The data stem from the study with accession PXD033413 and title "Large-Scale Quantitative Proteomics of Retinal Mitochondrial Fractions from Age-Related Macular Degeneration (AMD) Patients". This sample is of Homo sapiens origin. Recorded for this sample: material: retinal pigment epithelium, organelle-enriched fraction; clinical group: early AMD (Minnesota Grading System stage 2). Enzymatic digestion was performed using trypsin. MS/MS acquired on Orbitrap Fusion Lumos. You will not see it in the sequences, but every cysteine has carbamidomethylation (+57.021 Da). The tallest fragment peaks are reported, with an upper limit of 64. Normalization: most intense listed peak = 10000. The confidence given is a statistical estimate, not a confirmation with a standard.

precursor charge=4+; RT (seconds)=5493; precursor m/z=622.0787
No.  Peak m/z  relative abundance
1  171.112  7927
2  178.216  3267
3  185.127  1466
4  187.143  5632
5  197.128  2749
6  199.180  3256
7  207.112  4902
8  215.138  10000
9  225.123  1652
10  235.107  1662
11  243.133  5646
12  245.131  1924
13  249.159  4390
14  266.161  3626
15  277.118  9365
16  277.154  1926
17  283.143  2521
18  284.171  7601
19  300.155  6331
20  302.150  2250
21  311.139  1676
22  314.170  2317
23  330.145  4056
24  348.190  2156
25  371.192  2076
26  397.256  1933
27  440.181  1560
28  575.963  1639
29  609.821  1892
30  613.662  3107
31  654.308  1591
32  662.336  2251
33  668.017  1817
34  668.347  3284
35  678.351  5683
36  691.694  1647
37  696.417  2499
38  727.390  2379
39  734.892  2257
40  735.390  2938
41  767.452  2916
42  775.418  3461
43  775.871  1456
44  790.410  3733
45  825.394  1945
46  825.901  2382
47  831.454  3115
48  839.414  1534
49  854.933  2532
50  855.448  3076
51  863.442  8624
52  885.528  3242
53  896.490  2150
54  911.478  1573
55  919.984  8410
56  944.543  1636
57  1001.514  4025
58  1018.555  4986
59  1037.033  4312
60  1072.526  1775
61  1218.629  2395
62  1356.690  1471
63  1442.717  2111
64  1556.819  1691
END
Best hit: GIELAYLEQLHGQHEAWLIHK [firm, 99%]
Formula: C115H173N31O31
Theoretical neutral mass: 2484.2914 Da
Backbone bonds with an ion: 14 of 20
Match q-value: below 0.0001
Protein: Deoxyguanosine kinase, mitochondrial (DGUOK, Q16854)
Location: 213-233
Taxon: Homo sapiens
Measured neutral mass: 2484.286 Da
Annotated peaks: 171.112 is b_2, 185.127 is internal LA, 207.112 is internal AY-28, 215.138 is internal IE-28, 225.123 is internal IE-18, 235.107 is internal AY, 243.133 is internal IE, 249.159 is internal YL-28, 266.161 is y_2-18, 277.154 is internal YL, 284.171 is y_2, 300.155 is b_3, 314.170 is internal ELA, 348.190 is internal LAY, 371.192 is internal LEQ, 397.256 is y_3, 575.963 is y_14^3, 609.821 is y_10^2, 613.662 is y_15^3, 668.017 is y_16^3, 668.347 is y_16^3 isotope, 678.351 is y_11^2, 691.694 is y_17^3, 696.417 is y_5, 734.892 is y_12^2, 735.390 is y_12^2 isotope, 767.452 is y_6, 790.410 is y_13-17^2, 854.933 is y_14-17^2, 863.442 is y_14^2, 896.490 is y_7, 911.478 is y_15-17^2, 919.984 is y_15^2, 1001.514 is y_16^2, 1037.033 is y_17^2, 1218.629 is y_10